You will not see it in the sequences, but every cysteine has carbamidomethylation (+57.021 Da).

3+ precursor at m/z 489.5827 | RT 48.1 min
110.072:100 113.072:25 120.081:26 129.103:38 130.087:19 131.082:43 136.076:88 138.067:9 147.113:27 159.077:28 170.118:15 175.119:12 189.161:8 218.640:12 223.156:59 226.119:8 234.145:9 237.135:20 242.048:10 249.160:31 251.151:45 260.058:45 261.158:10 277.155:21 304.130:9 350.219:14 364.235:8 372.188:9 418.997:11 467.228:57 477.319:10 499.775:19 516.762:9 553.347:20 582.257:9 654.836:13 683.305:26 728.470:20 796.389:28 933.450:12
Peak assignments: {"110.072": "imm H", "129.103": "y(1)-H2O", "130.087": "y(1)-NH3", "131.082": "a(2)", "136.076": "imm Y", "147.113": "y(1)", "159.077": "b(2)", "223.156": "internal HL-CO", "234.145": "y(2)", "237.135": "internal VH", "249.160": "internal YL-CO", "251.151": "internal HL", "277.155": "internal YL", "304.130": "b(3)-H2O", "350.219": "internal LVH", "467.228": "y(8)++", "516.762": "y(9)++", "582.257": "y(5)", "654.836": "y(11)++", "683.305": "y(6)", "796.389": "y(7)", "933.450": "y(8)"}
Suggested sequence: GTYLVHLTCTSSK
Confidence: confident
Modified residues: only the fixed ones; Molecular formula: C63H103N17O21S; Monoisotopic mass: 1465.7235 Da; Mass error: +1.9 ppm; Matched intensity: 72%; Backbone bonds with an ion: 8 of 12; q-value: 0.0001; Protein: Rab proteins geranylgeranyltransferase component A 1 (CHM, P24386); Position in protein: 502-514; Neutral mass: 1465.726 Da; Stretches of unproven order: G1-T2, Y3-L4, C9-S11

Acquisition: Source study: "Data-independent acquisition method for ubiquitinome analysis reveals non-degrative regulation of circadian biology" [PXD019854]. The sample originates from Homo sapiens. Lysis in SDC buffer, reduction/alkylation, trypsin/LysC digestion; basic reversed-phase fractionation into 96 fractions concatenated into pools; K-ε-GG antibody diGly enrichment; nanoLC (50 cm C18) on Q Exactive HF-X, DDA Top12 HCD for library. Recorded for this sample: strain: U2OS; material: cells; treatment: MG132 (proteasome inhibitor); dose: 10 µM; time: 4 h; medium: DMEM with 10% fetal bovine serum; extract: diGly (K-ε-GG) antibody enrichment; fraction: pool P1. For digestion, trypsin was used. Acquired with HCD fragmentation.